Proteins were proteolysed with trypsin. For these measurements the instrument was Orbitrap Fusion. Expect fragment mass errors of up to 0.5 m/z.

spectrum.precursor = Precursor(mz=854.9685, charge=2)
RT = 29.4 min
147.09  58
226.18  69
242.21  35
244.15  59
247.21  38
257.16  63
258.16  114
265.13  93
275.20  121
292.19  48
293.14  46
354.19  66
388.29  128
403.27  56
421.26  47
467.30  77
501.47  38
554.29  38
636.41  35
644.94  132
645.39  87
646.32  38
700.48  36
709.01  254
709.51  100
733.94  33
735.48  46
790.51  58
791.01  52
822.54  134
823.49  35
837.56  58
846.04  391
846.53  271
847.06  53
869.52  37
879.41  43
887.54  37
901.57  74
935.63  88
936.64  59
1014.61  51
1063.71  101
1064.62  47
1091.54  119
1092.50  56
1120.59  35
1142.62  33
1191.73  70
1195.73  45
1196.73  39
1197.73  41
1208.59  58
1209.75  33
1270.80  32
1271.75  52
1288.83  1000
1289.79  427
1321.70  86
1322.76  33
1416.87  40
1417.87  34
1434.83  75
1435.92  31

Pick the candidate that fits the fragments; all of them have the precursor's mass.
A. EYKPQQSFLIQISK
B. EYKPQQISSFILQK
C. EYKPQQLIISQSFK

The answer is B. Number of matched b and y ions: 12 for A, 21 for B and 15 for C.

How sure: firm, 99%
Ion assignments:
147.09: y1
257.16: y2-H2O
258.16: y2-NH3
265.13: a2
275.20: y2 or b2-H2O
293.14: b2
388.29: y3
403.27: b3-H2O
421.26: b3
501.47: y4
644.94: y11 2+
709.01: y12 2+
735.48: y6
790.51: y13 2+
822.54: y7
823.49: y7 isotope
846.04: precursor-H2O 2+
869.52: b7-H2O
887.54: b7
935.63: y8
936.64: y8 isotope
1063.71: y9
1064.62: y9 isotope
1191.73: y10
1208.59: b10
1209.75: b10 isotope
1270.80: y11-H2O
1271.75: y11-NH3
1288.83: y11
1289.79: y11 isotope
1321.70: b11
1322.76: b11 isotope
1434.83: b12
1435.92: b12 isotope